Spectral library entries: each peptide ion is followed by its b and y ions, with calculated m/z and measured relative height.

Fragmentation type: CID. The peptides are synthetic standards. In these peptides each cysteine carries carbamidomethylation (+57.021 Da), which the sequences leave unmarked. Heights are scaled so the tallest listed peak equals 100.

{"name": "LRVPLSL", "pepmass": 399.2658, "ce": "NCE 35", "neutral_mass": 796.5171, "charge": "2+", "MZ": [132.102, 219.134, 270.192, 332.218, 333.719, 369.261, 429.271, 466.314, 528.339, 579.398, 666.430, 684.440], "i": [26, 72, 10, 2, 30, 18, 14, 3, 16, 100, 90, 3], "ion": ["y1+", "y2+", "b2+", "y3+", "b6++", "b3+", "y4+", "b4+", "y5+", "b5+", "b6+", "y6+"]}

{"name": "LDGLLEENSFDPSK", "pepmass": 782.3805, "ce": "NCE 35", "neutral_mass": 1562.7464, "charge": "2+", "MZ": [229.118, 234.145, 286.140, 331.198, 397.688, 399.224, 446.225, 512.308, 526.730, 583.272, 593.293, 639.814, 641.350, 668.325, 680.325, 725.838, 770.393, 794.368, 884.436, 923.411, 971.468, 1052.453, 1118.536, 1165.537, 1233.563, 1278.621, 1330.616, 1335.643, 1417.648, 1450.670], "i": [2, 2, 18, 48, 4, 23, 22, 13, 1, 3, 14, 4, 13, 11, 20, 8, 11, 26, 8, 50, 5, 100, 11, 75, 54, 3, 1, 7, 4, 2], "ion": ["b2+", "y2+", "b3+", "y3+", "y7++", "b4+", "y4+", "b5+", "y9++", "y10++", "y5+", "y11++", "b6+", "y12++", "y6+", "y13++", "b7+", "y7+", "b8+", "y8+", "b9+", "y9+", "b10+", "y10+", "b11+", "y11+", "b12+", "y12+", "b13+", "y13+"]}

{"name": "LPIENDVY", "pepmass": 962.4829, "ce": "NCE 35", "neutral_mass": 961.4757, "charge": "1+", "MZ": [324.228, 453.271, 567.314, 639.262, 682.341, 752.346, 781.409, 849.399], "i": [4, 17, 15, 8, 77, 2, 100, 15], "ion": ["b3+", "b4+", "b5+", "y5+", "b6+", "y6+", "b7+", "y7+"]}

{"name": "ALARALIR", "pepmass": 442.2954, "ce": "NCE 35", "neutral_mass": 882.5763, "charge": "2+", "MZ": [175.119, 185.128, 242.156, 256.166, 288.203, 298.698, 314.716, 350.235, 355.240, 401.287, 406.777, 412.267, 472.324, 483.304, 596.388, 699.462, 709.472], "i": [60, 18, 1, 5, 9, 3, 4, 12, 2, 12, 7, 23, 39, 5, 36, 1, 100], "ion": ["y1+", "b2+", "b5++", "b3+", "y2+", "b6++", "y5++", "y6++", "b7++", "y3+", "y7++", "b4+", "y4+", "b5+", "b6+", "y6+", "b7+"]}

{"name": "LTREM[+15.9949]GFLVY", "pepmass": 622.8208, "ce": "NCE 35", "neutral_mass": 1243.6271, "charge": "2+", "MZ": [182.081, 281.150, 371.240, 394.234, 426.208, 482.750, 500.283, 532.284, 541.302, 598.324, 647.318, 704.340, 851.408, 964.492, 1030.503, 1063.560], "i": [4, 15, 7, 4, 3, 23, 35, 100, 2, 1, 7, 2, 15, 37, 1, 17], "ion": ["y1+", "y2+", "b3+", "y3+", "b7++", "b8++", "b4+", "b9++", "y4+", "y5+", "b5+", "b6+", "b7+", "b8+", "y8+", "b9+"]}

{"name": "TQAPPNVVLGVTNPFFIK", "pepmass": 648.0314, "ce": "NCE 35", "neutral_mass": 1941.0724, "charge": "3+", "MZ": [230.114, 260.197, 277.670, 301.151, 383.218, 398.203, 407.265, 433.742, 483.276, 495.256, 511.787, 554.334, 568.329, 609.299, 617.863, 667.398, 708.367, 724.419, 765.429, 772.945, 807.436, 821.472, 856.990, 866.477, 920.520, 965.545, 977.541, 1022.567, 1076.610, 1135.651, 1291.700], "i": [10, 16, 6, 13, 6, 3, 23, 19, 19, 6, 13, 16, 48, 35, 32, 6, 52, 3, 100, 10, 65, 29, 58, 77, 19, 32, 16, 97, 13, 19, 6], "ion": ["b2+", "y2+", "y4++", "b3+", "y6++", "b4+", "y3+", "y7++", "y8++", "b5+", "y9++", "y4+", "y10++", "b6+", "y11++", "y12++", "b7+", "y13++", "y6+", "y14++", "b8+", "y15++", "y16++", "y7+", "b9+", "y8+", "b10+", "y9+", "b11+", "y10+", "b13+"]}

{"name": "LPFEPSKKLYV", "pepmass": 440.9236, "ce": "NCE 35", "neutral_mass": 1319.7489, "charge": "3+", "MZ": [211.144, 417.758, 487.255, 555.813, 602.342, 604.340, 834.508], "i": [4, 16, 4, 31, 4, 100, 2], "ion": ["b2+", "y7++", "b4+", "y9++", "b10++", "y10++", "y7+"]}

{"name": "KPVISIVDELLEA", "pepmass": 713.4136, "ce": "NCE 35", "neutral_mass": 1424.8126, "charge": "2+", "MZ": [219.098, 325.223, 332.182, 438.307, 445.266, 491.284, 525.340, 547.826, 574.308, 604.368, 638.424, 668.890, 689.335, 737.492, 788.404, 852.519, 981.562, 988.520, 1094.646, 1207.730], "i": [3, 3, 6, 12, 1, 4, 34, 16, 4, 30, 100, 94, 9, 12, 4, 6, 10, 4, 34, 61], "ion": ["y2+", "b3+", "y3+", "b4+", "y4+", "b9++", "b5+", "b10++", "y5+", "b11++", "b6+", "b12++", "y6+", "b7+", "y7+", "b8+", "b9+", "y9+", "b10+", "b11+"]}

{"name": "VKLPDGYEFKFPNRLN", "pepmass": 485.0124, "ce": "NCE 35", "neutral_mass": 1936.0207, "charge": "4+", "MZ": [228.171, 277.171, 305.682, 307.174, 341.255, 345.863, 380.709, 387.213, 388.877, 393.213, 402.246, 438.307, 442.236, 443.231, 444.756, 451.735, 462.238, 512.601, 516.289, 518.290, 525.269, 532.932, 553.334, 564.635, 570.626, 582.812, 589.316, 602.330, 610.356, 613.342, 662.850, 664.343, 692.854, 750.367, 760.410, 773.419], "i": [9, 4, 1, 3, 4, 4, 3, 27, 9, 1, 2, 3, 21, 31, 12, 15, 8, 1, 4, 73, 1, 11, 7, 29, 55, 100, 4, 3, 7, 36, 3, 9, 11, 2, 4, 4], "ion": ["b2+", "b5++", "b6++", "y5++", "b3+", "y8+++", "y6++", "b7++", "y9+++", "b10+++", "y3+", "b4+", "b11+++", "y10+++", "y7++", "b8++", "y11+++", "b13+++", "y4+", "y8++", "b9++", "y13+++", "b5+", "b14+++", "y14+++", "y9++", "b10++", "b15+++", "b6+", "y5+", "b11++", "y10++", "y11++", "y12++", "y6+", "b7+"]}

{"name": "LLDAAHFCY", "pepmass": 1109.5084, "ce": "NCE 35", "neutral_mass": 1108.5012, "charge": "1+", "MZ": [484.277, 489.180, 621.336, 626.239, 697.276, 768.313, 883.340, 928.435, 996.424], "i": [2, 5, 41, 36, 12, 100, 14, 53, 2], "ion": ["b5+", "y3+", "b6+", "y4+", "y5+", "y6+", "y7+", "b8+", "y8+"]}